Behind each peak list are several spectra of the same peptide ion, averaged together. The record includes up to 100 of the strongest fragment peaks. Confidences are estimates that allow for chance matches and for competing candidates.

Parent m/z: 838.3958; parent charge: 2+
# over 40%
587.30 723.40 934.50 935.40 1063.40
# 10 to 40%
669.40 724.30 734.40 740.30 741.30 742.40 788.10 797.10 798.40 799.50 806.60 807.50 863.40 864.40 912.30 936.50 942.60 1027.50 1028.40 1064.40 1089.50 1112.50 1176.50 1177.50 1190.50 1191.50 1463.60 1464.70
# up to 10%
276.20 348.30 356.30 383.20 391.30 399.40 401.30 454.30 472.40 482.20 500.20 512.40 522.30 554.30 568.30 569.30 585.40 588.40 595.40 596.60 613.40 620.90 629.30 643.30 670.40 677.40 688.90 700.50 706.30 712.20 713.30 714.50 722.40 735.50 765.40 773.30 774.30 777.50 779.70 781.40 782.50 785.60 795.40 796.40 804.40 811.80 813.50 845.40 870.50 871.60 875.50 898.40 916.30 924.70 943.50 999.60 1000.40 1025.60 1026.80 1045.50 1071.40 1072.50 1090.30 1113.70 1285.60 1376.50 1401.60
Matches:
1) LGDDVLEAEM(ox)PVDTR (prob. 0.99)
Modified residues: oxidation on M10 | Calculated monoisotopic mass: 1674.7771 Da | Intensity explained: 50% | Taxon: Escherichia coli
Peak identities:
| m/z | ion |
|---|---|
| 276.20 | y2 |
| 383.20 | b4-H2O |
| 391.30 | y3 |
| 401.30 | b4 |
| 482.20 | b5-H2O |
| 500.20 | b5 |
| 585.40 | a6 |
| 587.30 | y5 |
| 588.40 | y5 iso1 |
| 595.40 | b6-H2O |
| 613.40 | b6 |
| 734.40 | y6 |
| 735.50 | y6 iso1 |
| 742.40 | b7 |
| 795.40 | b8-H2O |
| 796.40 | b8-H2O iso1 |
| 813.50 | b8 |
| 845.40 | y7-H2O |
| 863.40 | y7 |
| 864.40 | y7 iso1 |
| 934.50 | y8 |
| 935.40 | y8 iso1 |
| 942.60 | b9 |
| 943.50 | b9 iso1 |
| 1045.50 | y9-H2O |
| 1063.40 | y9 |
| 1064.40 | y9 iso1 |
| 1071.40 | b10-H2O |
| 1072.50 | b10-H2O iso1 |
| 1089.50 | b10 |
| 1090.30 | b10 iso1 |
| 1176.50 | y10 |
| 1177.50 | y10 iso1 |
| 1285.60 | b12 |

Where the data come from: Sampled organism(s): Escherichia coli. Fragmentation = CID. Fragments were measured at unit resolution, so match them within 0.5 m/z.